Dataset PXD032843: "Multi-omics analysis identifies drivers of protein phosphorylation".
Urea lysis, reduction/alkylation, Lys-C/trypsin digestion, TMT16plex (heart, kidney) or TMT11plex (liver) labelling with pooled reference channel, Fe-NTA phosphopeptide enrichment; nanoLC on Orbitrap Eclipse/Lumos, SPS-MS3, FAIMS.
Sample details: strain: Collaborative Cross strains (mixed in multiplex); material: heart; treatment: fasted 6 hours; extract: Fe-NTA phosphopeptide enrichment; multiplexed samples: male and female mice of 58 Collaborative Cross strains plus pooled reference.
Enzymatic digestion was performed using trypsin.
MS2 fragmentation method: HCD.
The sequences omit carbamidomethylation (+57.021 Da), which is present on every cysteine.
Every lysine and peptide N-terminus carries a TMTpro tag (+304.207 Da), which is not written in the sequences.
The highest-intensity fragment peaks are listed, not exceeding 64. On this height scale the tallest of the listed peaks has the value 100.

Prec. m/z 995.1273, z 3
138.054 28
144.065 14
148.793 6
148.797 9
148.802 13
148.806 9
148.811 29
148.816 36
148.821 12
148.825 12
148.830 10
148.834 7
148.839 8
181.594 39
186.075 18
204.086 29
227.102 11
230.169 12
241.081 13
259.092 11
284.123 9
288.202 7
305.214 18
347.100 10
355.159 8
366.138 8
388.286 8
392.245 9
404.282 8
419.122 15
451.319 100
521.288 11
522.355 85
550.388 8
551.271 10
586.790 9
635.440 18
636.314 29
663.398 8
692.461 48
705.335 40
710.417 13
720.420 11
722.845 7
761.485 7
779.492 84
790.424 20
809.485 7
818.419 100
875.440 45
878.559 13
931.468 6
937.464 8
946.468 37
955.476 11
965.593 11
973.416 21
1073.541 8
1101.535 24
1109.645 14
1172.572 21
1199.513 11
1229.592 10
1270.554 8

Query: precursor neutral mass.
2982.360 Da, which is the difference m/z − 1.00728 multiplied by 3.

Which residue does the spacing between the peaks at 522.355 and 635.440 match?
That is a gap of 113.085, so it matches leucine or isoleucine (L/I) (residue mass 113.084).

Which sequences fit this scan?
SEDS(+79.97)IGPEAGCEEEGSSVSGLAK (confidence 99%)

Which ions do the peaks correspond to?
y1 = 451.319, y2 = 522.355, y3 = 635.440, y4 = 692.461, y5 = 779.492, y6 = 878.559, y7 = 965.593, y9 = 1109.645, b1 = 392.245, b2 = 521.288, b3 = 636.314, b6 = 973.416, b8 = 1199.513, b9 = 1270.554, y5-H2O = 761.485, b4-H3PO4 = 705.335, b5-H3PO4 = 818.419, b6-H3PO4 = 875.440, b8-H3PO4 = 1101.535, b9-H3PO4 = 1172.572, b10-H3PO4 = 1229.592, internal PE = 227.102, internal EE-H2O = 241.081, internal EE = 259.092, internal GPE = 284.123, internal GCE = 347.100, internal GPEA = 355.159, internal CEE = 419.122, intact tag = 305.214

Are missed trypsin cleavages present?
Missed sites: 0.

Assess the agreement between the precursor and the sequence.
Calculated m/z: 995.1294; error: -2.1 ppm.